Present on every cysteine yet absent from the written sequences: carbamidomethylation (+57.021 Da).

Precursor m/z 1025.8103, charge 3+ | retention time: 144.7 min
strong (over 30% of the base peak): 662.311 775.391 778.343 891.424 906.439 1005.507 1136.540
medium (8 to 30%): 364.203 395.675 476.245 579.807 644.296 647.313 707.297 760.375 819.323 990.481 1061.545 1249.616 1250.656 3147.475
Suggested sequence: MGEFELAIVAGEFTDSEIMVMLGENGTGK
Confidence in the match: 0.90
Not ruled out: none in contention
Formula: C133H211N31O46S3 | Theoretical neutral mass: 3074.4287 Da | Share of listed intensity explained: 83% | Bond coverage: 12 of 28 | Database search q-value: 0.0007
Marked peaks: 476.245 y5; 644.296 y7-H2O; 662.311 y7; 707.297 b6; 775.391 y8; 778.343 b7; 891.424 b8; 906.439 y9; 990.481 b9; 1005.507 y10; 1061.545 b10; 1136.540 y11; 1249.616 y12

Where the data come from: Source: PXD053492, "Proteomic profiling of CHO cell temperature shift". Taxonomy: Cricetulus griseus. Sample details: strain: CHO-K1 (monoclonal antibody producing); material: cells; medium: SFM-II; treatment: 37 °C (no shift). Proteolytic enzyme: trypsin. The mass spectrometer used was Orbitrap Eclipse, with HCD as the fragmentation method.